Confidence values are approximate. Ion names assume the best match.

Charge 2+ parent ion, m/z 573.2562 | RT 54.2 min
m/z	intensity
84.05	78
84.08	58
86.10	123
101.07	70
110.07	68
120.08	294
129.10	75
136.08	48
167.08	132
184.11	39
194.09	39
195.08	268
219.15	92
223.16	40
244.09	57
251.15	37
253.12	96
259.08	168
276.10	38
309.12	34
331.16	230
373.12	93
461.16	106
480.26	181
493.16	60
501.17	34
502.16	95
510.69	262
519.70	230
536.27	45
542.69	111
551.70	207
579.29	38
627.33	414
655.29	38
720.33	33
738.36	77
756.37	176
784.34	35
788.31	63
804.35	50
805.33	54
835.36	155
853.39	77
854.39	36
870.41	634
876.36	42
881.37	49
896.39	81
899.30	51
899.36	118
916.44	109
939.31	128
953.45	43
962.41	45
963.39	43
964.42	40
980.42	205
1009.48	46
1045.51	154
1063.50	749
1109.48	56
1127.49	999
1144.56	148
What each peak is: [(253.12, "y2 +SF"), (480.26, "y4 +RA"), (627.33, "y5 +F"), (756.37, "y6 +E"), (870.41, "y7 +N"), (276.10, "b2 +QM(+15.99)"), (980.42, "b8"), (738.36, "y6-H2O"), (853.39, "y7-NH3"), (953.45, "y8-CH4SO"), (259.08, "b2-NH3"), (373.12, "b3-NH3"), (501.17, "b4-H2O"), (502.16, "b4-NH3"), (804.35, "b6-H2O"), (805.33, "b6-NH3"), (916.44, "b8-CH4SO"), (962.41, "b8-H2O"), (963.39, "b8-NH3"), (101.07, "a1"), (84.05, "imm E-H2O"), (120.08, "imm F")]
Putative peptide: QM(+15.99)NEFRASF, probability 0.99
Calculated monoisotopic mass: 1144.4971 Da | Backbone bonds with an ion: 6 of 8 | Precursor neutral mass: 1144.498 Da

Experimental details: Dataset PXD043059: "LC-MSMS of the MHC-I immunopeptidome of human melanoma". The sample under study is from Homo sapiens. Conditions of this sample: extract: MHC class I immunoprecipitated peptides. Keep in mind that nobody digested this sample with a protease before measuring it. Which instrument? orbitrap.